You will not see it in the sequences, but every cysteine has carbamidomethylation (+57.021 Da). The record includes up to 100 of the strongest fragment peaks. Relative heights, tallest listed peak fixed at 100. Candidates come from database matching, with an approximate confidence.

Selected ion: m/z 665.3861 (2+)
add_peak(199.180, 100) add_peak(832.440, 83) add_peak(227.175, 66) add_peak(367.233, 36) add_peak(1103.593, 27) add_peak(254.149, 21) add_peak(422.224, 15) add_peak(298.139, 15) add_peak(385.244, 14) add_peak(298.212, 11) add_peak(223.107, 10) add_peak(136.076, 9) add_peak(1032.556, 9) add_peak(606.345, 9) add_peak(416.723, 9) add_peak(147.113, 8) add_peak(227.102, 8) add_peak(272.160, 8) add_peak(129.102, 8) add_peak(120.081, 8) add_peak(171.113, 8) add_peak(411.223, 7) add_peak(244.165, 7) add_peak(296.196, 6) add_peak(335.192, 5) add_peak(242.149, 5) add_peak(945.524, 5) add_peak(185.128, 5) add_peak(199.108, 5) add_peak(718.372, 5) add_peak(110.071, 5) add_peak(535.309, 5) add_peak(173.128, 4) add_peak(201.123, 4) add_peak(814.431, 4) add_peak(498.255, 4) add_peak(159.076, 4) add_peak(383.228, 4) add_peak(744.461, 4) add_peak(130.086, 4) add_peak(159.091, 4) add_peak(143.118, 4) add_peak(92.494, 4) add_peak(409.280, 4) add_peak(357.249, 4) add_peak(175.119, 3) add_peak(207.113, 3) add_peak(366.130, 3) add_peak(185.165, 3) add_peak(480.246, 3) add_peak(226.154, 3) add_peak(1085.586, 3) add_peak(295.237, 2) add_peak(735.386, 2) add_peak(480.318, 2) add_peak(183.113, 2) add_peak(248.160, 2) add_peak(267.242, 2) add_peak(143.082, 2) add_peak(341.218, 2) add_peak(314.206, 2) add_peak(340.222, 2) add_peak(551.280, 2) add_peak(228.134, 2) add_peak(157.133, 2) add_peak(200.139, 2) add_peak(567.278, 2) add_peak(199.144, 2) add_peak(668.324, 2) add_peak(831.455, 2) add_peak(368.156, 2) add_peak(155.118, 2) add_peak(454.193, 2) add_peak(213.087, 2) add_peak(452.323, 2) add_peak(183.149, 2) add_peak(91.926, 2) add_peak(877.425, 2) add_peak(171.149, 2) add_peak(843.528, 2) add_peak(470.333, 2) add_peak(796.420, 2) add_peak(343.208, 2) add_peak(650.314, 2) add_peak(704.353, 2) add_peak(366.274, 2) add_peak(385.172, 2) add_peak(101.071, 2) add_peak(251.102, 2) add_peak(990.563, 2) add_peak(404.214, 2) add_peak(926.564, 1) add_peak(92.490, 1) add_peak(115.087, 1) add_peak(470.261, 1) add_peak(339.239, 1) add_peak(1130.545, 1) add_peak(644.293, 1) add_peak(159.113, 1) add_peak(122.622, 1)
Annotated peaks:
m/z 147.113: y(1) +K
m/z 248.160: y(2) +T
m/z 335.192: y(3) +S
m/z 422.224: y(4) +S
m/z 535.309: y(5) +L
m/z 606.345: y(6) +A
m/z 735.386: y(7) +E
m/z 832.440: y(8) +P
m/z 416.723: y(8)^2+
m/z 945.524: y(9) +I
m/z 1032.556: y(10) +S
m/z 1103.593: y(11) +A
m/z 227.175: b(2) +LI
m/z 298.212: b(3) +A
m/z 385.244: b(4) +S
m/z 129.102: y(1)-18
m/z 130.086: y(1)-17
m/z 404.214: y(4)-18
m/z 814.431: y(8)-18
m/z 1085.586: y(11)-18
m/z 367.233: b(4)-18
m/z 480.318: b(5)-18
m/z 199.180: a(2)
m/z 357.249: a(4)
m/z 157.133: internal IA-28
m/z 159.076: internal AS
m/z 173.128: internal SI-28
m/z 183.113: internal SI-18
m/z 185.128: internal IA
m/z 199.108: internal PE-28
m/z 201.123: internal SI
m/z 227.102: internal PE
m/z 254.149: internal IAS-18
m/z 272.160: internal IAS
m/z 298.139: internal PEA
m/z 411.223: internal IPEA
m/z 498.255: internal PEALS
Hits:
* LIASIPEALSSTK (very high)
Modified residues: none
Chemical formula: C59H104N14O20
Monoisotopic mass: 1328.7551 Da
Precursor mass error: +1.9 ppm
Species: Acetivibrio thermocellus
Precursor neutral mass: 1328.758 Da
Order not fixed by the main ion series: none
Likely also present: VAAVM[Oxidation]VGINTVLK, charge 2, m/z 665.89; its peaks: b(2) 171.113, b(3) 242.149, b(4) 341.218, y(7) 744.461, y(8) 843.528, y(9) 990.563

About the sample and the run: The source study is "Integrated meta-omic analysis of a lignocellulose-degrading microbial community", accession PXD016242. The sample: organism: SEM1b microbial consortium (Ruminiclostridium thermocellum, Coprothermobacter proteolyticus, Methanothermobacter thermautotrophicus and others); material: cells from culture; medium: spruce cellulose medium; time: 13 h. Digest: trypsin. Data were collected with HCD fragmentation on Q Exactive.